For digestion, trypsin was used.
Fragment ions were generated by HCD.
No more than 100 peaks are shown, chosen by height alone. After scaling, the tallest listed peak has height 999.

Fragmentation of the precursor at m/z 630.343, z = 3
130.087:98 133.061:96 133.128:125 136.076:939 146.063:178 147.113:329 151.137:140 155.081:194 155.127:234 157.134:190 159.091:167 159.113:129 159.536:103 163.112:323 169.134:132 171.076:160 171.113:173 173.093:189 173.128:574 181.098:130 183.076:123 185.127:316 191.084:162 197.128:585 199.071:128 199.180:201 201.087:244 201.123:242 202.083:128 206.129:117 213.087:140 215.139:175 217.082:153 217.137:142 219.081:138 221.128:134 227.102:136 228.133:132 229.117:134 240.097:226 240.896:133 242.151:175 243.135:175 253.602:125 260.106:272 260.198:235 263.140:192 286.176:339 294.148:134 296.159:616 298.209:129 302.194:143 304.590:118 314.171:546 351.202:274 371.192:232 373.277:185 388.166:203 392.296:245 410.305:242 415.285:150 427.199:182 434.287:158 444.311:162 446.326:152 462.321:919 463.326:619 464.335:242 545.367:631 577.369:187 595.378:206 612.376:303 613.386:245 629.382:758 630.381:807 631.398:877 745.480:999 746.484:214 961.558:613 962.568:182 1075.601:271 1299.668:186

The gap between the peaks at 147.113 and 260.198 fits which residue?
The step is 113.085; leucine or isoleucine (L/I) has residue mass 113.084 and matches it.

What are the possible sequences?
EALMQQLNSESLTALLK
Reliability: 99%

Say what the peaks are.
ion	m/z
y1	147.113
y2	260.198
y3	373.277
y5	545.367
y7	745.480
y9	961.558
y10	1075.601
b2	201.087
b3	314.171
y1-NH3	130.087
b2-H2O	183.076
b3-H2O	296.159
b4-H2O	427.199
a2	173.093
a3	286.176
internal-MQQ	388.166
y7 13C	746.484
y9 13C	962.568

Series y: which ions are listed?
y1, y2, y3, y5, y7, y9 and y10.

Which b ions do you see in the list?
b2 and b3.

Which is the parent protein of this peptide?
Peroxisomal biogenesis factor 3 (PEX3, P56589), residues 78 to 94.